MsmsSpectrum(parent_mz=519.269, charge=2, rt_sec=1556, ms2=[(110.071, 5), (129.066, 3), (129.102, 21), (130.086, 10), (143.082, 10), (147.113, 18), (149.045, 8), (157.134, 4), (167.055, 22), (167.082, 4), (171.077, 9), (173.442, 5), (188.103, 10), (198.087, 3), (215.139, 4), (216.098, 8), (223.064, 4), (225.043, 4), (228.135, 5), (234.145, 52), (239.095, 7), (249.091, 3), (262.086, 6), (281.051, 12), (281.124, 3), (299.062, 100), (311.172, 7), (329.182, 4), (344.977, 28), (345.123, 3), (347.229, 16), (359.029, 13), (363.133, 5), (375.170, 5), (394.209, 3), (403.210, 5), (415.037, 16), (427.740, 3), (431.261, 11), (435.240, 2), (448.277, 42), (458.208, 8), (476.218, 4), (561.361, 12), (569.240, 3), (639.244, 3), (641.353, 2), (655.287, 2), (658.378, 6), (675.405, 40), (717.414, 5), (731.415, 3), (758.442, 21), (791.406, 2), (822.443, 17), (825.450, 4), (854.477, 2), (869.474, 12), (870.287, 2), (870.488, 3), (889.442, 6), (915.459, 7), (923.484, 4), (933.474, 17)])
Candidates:
1. NTM[Oxidation]NITISK [99%]
Modified residues: oxidation on M3
Calculated mass: 1036.5223 Da
Intensity explained: 45%
Bonds covered: 8 of 8
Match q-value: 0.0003
Precursor neutral mass: 1036.523 Da
Annotated peaks:
- y1+, 147.113
- y2+, 234.145
- y3+, 347.229
- y4+, 448.277
- y5+, 561.361
- y6+, 675.405
- y7+, 822.443
- y8+, 923.484
- b2+, 216.098
- b3+, 363.133
- y1-H2O+, 129.102
- y1-NH3+, 130.086
- y6-NH3+, 658.378
- y7-CH4SO+, 758.442
- y7-NH3++, 403.210
- b2-H2O+, 198.087
- b3-H2O+, 345.123
- a2+, 188.103
- int NIT-H2O, 311.172
- int NIT, 329.182
- int M[Oxidation]NI, 375.170
- int TM[Oxidation]NI, 476.218

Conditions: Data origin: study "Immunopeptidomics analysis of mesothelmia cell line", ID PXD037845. The sample was obtained from Homo sapiens. Protease treatment was omitted before the peptides were measured. The data come from Orbitrap Fusion.